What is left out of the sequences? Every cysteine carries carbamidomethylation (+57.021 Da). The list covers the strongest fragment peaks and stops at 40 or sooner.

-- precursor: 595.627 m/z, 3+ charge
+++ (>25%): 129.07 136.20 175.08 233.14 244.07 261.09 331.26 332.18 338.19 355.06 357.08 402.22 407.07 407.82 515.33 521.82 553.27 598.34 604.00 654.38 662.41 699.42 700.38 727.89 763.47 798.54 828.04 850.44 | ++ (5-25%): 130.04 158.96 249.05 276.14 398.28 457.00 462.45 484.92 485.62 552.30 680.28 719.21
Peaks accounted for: 175.08 = y1+; 331.26 = y3+; 402.22 = y4+; 515.33 = y5+; 662.41 = y6+; 763.47 = y7+; 276.14 = b2+; 552.30 = b4+; 680.28 = b5+; 398.28 = b6++; 462.45 = b7++; 727.89 = b12++; 553.27 = y10++ or b9-H2O++
Shortlist: {"M(+15.99)KFEQDQVTM(+15.99)LAGVR": "99%"}
Formula: C75H125N21O25S2; Calculated monoisotopic mass: 1783.8597 Da; Intensity explained: 36%; Backbone bonds with an ion: 11 of 14; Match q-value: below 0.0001; From protein: Chorismate synthase (aroC, A0QWQ9); Location: 50-64; Species: Mycolicibacterium smegmatis; Precursor neutral mass: 1783.859 Da

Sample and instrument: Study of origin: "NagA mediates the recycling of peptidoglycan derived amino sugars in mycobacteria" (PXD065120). Sample organism: Mycolicibacterium smegmatis. The sample: material: whole cells; medium: Middlebrook 7H9; time: mid-exponential phase (OD600 0.8); genotype: nagA deletion mutant. Proteolysis: trypsin. Tandem mass spectra were obtained on Orbitrap Fusion. Fragments were measured at unit resolution, so match them within 0.5 m/z.